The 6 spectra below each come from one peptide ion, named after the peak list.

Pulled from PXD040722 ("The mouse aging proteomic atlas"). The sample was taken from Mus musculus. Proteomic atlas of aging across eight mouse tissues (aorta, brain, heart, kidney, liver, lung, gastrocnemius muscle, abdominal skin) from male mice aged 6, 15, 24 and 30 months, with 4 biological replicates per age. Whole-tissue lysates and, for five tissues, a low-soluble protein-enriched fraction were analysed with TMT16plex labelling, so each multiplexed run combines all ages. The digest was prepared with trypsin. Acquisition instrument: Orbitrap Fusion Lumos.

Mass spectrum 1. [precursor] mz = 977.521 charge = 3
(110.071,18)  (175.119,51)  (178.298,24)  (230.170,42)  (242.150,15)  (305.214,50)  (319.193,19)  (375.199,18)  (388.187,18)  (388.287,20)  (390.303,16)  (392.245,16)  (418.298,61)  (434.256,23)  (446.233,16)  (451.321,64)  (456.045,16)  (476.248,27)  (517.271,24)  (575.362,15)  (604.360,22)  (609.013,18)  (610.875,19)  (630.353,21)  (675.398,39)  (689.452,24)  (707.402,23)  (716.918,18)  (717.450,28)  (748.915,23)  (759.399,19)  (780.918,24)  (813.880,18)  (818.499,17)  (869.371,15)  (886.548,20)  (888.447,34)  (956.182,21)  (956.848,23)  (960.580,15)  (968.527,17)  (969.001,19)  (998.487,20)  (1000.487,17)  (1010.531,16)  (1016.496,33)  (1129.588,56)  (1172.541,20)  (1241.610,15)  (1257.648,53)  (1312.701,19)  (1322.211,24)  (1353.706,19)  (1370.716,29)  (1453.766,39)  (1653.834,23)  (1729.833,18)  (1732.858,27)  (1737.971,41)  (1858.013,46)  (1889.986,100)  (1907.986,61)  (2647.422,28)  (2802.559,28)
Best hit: (tmtpro)-LK(tmtpro)SM(ox)EAEM(ox)IQLQEELAAAER
Probability correct: 99%
Also possible: nothing close
PTMs: a TMTpro tag on the N-terminus, a TMTpro tag on K2, oxidation on M4 and oxidation on M8 | Molecular formula: C112[13C]14H214N28[15N]4O42S2 | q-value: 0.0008 | Order not fixed by the main ion series: K2-E7, A18-E19
Peak annotations: 175.119 -> y1, 305.214 -> intact tag, 375.199 -> y3, 390.303 -> a1, 418.298 -> b1, 446.233 -> y4, 517.271 -> y5, 630.353 -> y6, 707.402 -> b7^2, 759.399 -> y7, 780.918 -> b8^2, 888.447 -> y8, 956.182 -> p-64^3, 998.487 -> y9-18, 1016.496 -> y9, 1129.588 -> y10, 1257.648 -> y11, 1353.706 -> y12-17, 1370.716 -> y12, 1453.766 -> y13-64, 1653.834 -> y15-64, 1737.971 -> b10-64

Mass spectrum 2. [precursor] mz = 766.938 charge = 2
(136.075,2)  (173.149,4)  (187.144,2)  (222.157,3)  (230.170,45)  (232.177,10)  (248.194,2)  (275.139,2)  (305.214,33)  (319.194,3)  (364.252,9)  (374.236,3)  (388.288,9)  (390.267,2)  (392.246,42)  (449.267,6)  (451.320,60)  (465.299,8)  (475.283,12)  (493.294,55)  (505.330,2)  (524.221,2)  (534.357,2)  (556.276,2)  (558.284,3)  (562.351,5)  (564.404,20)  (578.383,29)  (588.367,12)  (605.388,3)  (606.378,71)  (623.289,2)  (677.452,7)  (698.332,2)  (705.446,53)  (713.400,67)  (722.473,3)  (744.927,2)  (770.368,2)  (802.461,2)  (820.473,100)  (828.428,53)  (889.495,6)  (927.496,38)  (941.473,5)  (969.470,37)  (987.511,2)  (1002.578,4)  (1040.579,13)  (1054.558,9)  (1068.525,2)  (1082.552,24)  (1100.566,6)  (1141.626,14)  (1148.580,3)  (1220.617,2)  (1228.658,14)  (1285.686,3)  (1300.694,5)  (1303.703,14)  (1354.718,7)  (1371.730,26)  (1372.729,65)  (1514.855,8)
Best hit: [+304.2071]-STIVDC[+45.9877]LK[+304.2071]
Probability correct: 90%
Also possible: nothing close
Peak annotations: 305.214 -> intact tag, 364.252 -> a1, 392.246 -> b1, 451.320 -> y1, 465.299 -> a2, 475.283 -> b2-18, 493.294 -> b2, 564.404 -> y2, 578.383 -> a3, 588.367 -> b3-18, 606.378 -> b3, 677.452 -> a4, 705.446 -> b4, 713.400 -> y3, 802.461 -> b5-18, 820.473 -> b5, 828.428 -> y4, 927.496 -> y5, 941.473 -> a6, 969.470 -> b6, 1040.579 -> y6, 1054.558 -> a7, 1082.552 -> b7, 1141.626 -> y7

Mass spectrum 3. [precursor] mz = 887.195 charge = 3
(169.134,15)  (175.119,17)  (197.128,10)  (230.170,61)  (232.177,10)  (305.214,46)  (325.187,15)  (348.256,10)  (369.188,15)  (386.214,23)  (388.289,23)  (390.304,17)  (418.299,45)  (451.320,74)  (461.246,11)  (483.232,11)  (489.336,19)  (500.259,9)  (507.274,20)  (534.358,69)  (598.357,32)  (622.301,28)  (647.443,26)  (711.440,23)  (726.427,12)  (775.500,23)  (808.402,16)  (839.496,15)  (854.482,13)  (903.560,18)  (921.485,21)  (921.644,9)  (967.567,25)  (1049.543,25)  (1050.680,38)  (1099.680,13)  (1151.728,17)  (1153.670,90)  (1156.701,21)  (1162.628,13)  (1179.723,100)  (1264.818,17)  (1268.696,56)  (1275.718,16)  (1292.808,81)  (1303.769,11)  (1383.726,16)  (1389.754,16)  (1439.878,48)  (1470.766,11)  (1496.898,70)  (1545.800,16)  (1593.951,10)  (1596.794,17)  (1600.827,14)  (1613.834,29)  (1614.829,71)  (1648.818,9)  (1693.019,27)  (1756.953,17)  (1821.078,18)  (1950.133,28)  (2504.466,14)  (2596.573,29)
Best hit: (tmtpro)-IAK(tmtpro)EEIFGPVQQIM(ox)K(tmtpro)
Probability correct: 99%
Also possible: nothing close
PTMs: a TMTpro tag on the N-terminus, a TMTpro tag on K3, oxidation on M14 and a TMTpro tag on K15 | Molecular formula: C103[13C]21H206N22[15N]6O32S | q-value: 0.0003 | Order not fixed by the main ion series: none
Peak annotations: 305.214 -> intact tag, 325.187 -> internal PVQ, 390.304 -> a1, 418.299 -> b1, 451.320 -> y1, 489.336 -> b2, 534.358 -> y2-64, 598.357 -> y2, 647.443 -> y3-64, 711.440 -> y3, 775.500 -> y4-64, 839.496 -> y4, 903.560 -> y5-64, 921.644 -> b3, 1050.680 -> b4, 1099.680 -> y7-64, 1151.728 -> a5, 1156.701 -> y8-64, 1179.723 -> b5, 1264.818 -> a6, 1292.808 -> b6, 1303.769 -> y9-64, 1439.878 -> b7, 1496.898 -> b8, 1593.951 -> b9, 1693.019 -> b10, 1821.078 -> b11

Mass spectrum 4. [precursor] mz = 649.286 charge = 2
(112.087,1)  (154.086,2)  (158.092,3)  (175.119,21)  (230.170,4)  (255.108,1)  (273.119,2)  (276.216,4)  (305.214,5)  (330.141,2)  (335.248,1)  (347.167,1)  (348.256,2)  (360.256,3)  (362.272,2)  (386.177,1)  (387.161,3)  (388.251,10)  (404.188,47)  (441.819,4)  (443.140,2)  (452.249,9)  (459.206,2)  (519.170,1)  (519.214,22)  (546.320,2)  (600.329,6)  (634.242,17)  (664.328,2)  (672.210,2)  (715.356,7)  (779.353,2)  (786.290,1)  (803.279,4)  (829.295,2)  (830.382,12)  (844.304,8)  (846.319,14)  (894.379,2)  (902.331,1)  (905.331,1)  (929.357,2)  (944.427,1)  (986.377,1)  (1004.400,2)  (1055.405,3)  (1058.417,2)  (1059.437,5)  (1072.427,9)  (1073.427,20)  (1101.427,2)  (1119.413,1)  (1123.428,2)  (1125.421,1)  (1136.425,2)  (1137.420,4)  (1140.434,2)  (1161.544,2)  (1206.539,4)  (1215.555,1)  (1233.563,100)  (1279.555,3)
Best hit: (tmtpro)-M(ox)PDDDGGDR
Probability correct: 99%
Also possible: nothing close
PTMs: a TMTpro tag on the N-terminus and oxidation on M1 | Molecular formula: C44[13C]7H81N13[15N]2O22S | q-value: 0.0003 | Order not fixed by the main ion series: P2-D3, G7-D8
Peak annotations: 112.087 -> imm. R-17, 158.092 -> y1-17, 175.119 -> y1, 273.119 -> y2-17, 305.214 -> intact tag, 330.141 -> y3-17, 347.167 -> y3, 386.177 -> y4-18, 387.161 -> y4-17, 404.188 -> y4, 443.140 -> internal PDDD, 452.249 -> b1, 519.214 -> y5, 600.329 -> b3-64, 634.242 -> y6, 664.328 -> b3, 715.356 -> b4-64, 779.353 -> b4, 829.295 -> y8-17, 830.382 -> b5-64, 846.319 -> y8, 894.379 -> b5, 944.427 -> b7-64

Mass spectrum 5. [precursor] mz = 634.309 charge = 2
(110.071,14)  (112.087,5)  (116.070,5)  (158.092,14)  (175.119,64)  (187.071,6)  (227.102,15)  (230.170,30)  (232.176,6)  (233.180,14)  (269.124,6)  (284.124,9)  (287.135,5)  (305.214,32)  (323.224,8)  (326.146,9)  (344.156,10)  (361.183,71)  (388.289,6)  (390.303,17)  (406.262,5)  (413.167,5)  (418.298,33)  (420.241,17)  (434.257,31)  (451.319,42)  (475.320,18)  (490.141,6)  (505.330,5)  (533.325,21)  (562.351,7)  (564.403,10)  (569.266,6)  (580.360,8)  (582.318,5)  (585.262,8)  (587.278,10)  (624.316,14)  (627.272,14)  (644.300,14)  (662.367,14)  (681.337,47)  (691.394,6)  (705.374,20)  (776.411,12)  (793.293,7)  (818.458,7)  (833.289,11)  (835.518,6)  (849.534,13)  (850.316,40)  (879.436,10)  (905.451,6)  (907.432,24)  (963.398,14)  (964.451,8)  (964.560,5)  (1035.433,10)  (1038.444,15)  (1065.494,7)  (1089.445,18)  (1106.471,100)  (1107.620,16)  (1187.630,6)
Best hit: [+304.2071]-LGC[+45.9877]GPEGER
Probability correct: 90%
Also possible: nothing close
Peak annotations: 112.087 -> imm. R-17, 158.092 -> y1-17, 175.119 -> y1, 187.071 -> internal EG, 227.102 -> internal PE, 284.124 -> internal GPE, 287.135 -> y2-17, 305.214 -> intact tag, 344.156 -> y3-17, 361.183 -> y3, 390.303 -> a1, 413.167 -> internal PEGE, 418.298 -> b1, 475.320 -> b2, 569.266 -> y5-18, 587.278 -> y5, 624.316 -> b3, 627.272 -> y6-17, 644.300 -> y6, 681.337 -> b4, 793.293 -> y7, 833.289 -> y8-17, 850.316 -> y8, 879.436 -> a6, 907.432 -> b6, 964.451 -> b7

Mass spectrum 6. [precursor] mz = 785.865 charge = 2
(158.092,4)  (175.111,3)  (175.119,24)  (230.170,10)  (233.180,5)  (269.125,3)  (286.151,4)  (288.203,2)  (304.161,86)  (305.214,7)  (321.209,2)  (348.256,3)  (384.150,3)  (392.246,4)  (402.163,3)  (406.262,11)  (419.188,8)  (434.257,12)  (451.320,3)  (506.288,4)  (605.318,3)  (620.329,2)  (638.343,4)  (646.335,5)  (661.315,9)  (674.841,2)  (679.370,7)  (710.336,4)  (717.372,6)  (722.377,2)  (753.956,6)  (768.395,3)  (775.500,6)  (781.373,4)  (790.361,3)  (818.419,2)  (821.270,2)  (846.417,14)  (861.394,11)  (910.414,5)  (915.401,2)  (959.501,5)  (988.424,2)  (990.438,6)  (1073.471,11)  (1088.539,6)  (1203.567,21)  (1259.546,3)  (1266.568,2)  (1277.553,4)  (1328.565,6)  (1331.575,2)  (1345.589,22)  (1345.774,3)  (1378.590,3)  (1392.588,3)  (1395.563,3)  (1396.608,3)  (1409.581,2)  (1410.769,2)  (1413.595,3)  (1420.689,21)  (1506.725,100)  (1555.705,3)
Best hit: (tmtpro)-EM(ox)EAELEDER
Probability correct: 99%
Also possible: nothing close
PTMs: a TMTpro tag on the N-terminus and oxidation on M2 | Molecular formula: C57[13C]7H104N14[15N]2O27S | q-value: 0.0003 | Order not fixed by the main ion series: L6-E7
Peak annotations: 158.092 -> y1-17, 175.119 -> y1, 286.151 -> y2-18, 304.161 -> y2, 305.214 -> intact tag, 402.163 -> y3-17, 406.262 -> a1, 419.188 -> y3, 434.257 -> b1, 646.335 -> b3-64, 661.315 -> y5, 710.336 -> b3, 717.372 -> b4-64, 781.373 -> b4, 790.361 -> y6, 846.417 -> b5-64, 861.394 -> y7, 910.414 -> b5, 959.501 -> b6-64, 990.438 -> y8, 1073.471 -> y9-64, 1088.539 -> b7-64, 1203.567 -> b8-64, 1378.590 -> b9-18, 1396.608 -> b9